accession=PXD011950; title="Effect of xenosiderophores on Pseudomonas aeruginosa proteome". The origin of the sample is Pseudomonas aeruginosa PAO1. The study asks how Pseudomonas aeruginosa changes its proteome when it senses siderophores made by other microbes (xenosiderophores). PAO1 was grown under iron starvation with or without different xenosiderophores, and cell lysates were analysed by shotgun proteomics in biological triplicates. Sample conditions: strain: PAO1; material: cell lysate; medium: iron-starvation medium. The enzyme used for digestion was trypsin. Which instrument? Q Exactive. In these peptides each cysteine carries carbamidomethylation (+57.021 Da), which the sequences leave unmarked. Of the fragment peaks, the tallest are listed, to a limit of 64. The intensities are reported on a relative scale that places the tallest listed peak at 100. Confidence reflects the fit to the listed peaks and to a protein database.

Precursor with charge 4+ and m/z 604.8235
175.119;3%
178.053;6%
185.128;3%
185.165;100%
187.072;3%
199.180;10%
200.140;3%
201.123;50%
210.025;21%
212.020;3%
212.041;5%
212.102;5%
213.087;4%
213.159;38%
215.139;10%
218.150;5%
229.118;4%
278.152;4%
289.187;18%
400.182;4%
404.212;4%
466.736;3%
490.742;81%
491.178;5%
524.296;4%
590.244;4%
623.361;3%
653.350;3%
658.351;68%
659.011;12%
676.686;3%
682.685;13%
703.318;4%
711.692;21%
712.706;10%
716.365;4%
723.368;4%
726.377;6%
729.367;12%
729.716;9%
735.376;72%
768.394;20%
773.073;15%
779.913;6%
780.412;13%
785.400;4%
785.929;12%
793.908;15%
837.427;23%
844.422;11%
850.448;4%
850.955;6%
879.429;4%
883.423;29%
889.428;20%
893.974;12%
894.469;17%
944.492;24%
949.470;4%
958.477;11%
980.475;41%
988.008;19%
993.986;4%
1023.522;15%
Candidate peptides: {"VLASASTLDKDLREGATGNIDAAK": "very high, 99%"}
Modifications: none | Molecular formula: C101H174N30O38 | Monoisotopic mass: 2415.2605 Da | Mass error: +1.8 ppm | Backbone bonds with an ion: 13 of 23 | From protein: Large ribosomal subunit protein uL18 (rplR, Q9HWF1) | Taxon: Pseudomonas aeruginosa | Residues the ladder does not order: K10-D11, L12-I20, A23-K24
Peak annotations: LA internal 185.128, a(2) 185.165, EG internal 187.072, y(2)-H2O 200.140, y(2)-NH3 201.123, b(2) 213.159, TL internal 215.139, y(2) 218.150, LD internal 229.118, y(3) 289.187, GNID internal 400.182, y(4) 404.212, y(13)++ 658.351, y(19)+++ 659.011, y(20)+++ 682.685, y(21)+++ 711.692, y(22)+++ 735.376, y(23)+++ 773.073, y(15)++ 779.913, y(16)++ 837.427, y(17)++ 893.974, y(17)++ isotope 894.469, y(18)++ 944.492, y(19)++ 988.008, y(20)++ 1023.522